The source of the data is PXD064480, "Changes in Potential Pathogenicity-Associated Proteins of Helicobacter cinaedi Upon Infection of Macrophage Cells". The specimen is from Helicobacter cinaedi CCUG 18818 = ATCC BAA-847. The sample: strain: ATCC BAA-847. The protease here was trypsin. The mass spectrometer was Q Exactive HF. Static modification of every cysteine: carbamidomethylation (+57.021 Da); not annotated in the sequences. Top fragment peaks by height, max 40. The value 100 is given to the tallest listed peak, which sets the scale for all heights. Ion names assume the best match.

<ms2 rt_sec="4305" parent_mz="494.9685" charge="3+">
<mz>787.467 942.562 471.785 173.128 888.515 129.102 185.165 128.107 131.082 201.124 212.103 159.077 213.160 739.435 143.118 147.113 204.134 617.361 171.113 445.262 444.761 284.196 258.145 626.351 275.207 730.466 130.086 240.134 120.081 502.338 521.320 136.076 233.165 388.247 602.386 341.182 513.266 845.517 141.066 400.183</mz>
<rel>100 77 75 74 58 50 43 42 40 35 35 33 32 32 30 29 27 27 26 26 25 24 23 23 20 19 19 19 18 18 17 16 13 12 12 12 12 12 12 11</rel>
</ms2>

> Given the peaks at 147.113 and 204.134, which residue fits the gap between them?
The gap amounts to 57.021; the matching residue is glycine (G) at residue mass 57.021.

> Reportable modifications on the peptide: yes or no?
No, nothing to report.

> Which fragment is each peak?
| m/z | ion |
|---|---|
| 147.113 | y1 +K |
| 204.134 | y2 +G |
| 602.386 | y6 |
| 845.517 | y8 +DK |
| 942.562 | y9 +P |
| 471.785 | y9^2 |
| 521.320 | y10^2 +V |
| 159.077 | b2 +AS |
| 129.102 | y1-18 |
| 130.086 | y1-17 |
| 141.066 | b2-18 |
| 212.103 | b3-18 |
| 131.082 | a2 |
| 240.134 | SAV-18 internal |
| 258.145 | SAV internal |
| 284.196 | AVI internal |
| 341.182 | PDK internal |
| 626.351 | PDKTIA internal |

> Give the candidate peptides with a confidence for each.
ASAVIVPDKTIAIGK
Confidence: 99%

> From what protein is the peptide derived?
Glyceraldehyde-3-phosphate dehydrogenase (gap, A0AAI8MQ04), residues 290 to 304.